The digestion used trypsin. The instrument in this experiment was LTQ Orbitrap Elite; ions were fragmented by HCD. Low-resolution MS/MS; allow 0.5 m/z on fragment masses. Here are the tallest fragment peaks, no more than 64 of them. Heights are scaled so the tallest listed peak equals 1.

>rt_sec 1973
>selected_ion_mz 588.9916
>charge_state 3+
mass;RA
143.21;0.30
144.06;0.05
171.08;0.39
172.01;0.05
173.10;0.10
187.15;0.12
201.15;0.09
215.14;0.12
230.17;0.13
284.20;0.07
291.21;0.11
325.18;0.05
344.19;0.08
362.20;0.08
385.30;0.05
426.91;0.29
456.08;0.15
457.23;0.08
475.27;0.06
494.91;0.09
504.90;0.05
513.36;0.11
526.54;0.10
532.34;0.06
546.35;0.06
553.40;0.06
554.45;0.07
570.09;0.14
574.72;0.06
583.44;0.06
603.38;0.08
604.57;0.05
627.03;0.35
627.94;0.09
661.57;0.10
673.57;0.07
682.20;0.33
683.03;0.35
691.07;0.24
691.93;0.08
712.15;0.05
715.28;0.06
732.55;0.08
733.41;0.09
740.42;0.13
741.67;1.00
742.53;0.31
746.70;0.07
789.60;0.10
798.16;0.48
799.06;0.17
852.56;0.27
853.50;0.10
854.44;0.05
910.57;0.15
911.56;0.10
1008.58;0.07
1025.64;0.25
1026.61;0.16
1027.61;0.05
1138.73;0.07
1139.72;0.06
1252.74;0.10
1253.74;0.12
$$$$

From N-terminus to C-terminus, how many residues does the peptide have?
The peptide is 17 residues long.

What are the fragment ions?
- y3 +GSK, 291.21
- y4 +A, 362.20
- y5 +L, 475.27
- y6 +Q, 603.38
- y7 +H, 740.42
- y9 +GL, 910.57
- y9++, 456.08
- y11 +ID, 1138.73
- y11++, 570.09
- y12 +N, 1252.74
- y12++, 627.03
- y13++ +Q, 691.07
- y14++ +T, 741.67
- y14+++, 494.91
- y15++ +I, 798.16
- y15+++, 532.34
- b2 +AV, 171.08
- b3 +I, 284.20
- b4 +T, 385.30
- y4-H2O, 344.19
- y14-H2O++, 732.55
- a2, 143.21
- b10 or y10, 1025.64
- y9 M+1, 911.56
- y11 M+1, 1139.72

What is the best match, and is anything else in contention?
AVITQNIDGLHQLAGSK [secure, 99%]

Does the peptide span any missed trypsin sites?
No, none.

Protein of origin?
NAD-dependent protein deacetylase (cobB, B8I377, Ruminiclostridium cellulolyticum), residues 99 to 115.

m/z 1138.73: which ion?
At m/z 1138.73 the ion is y11, which denotes the last 11 residues (IDGLHQLAGSK), charge 1+.

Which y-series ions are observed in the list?
y3, y4, y5, y6, y7, y9, y11, y12, y13, y14 and y15.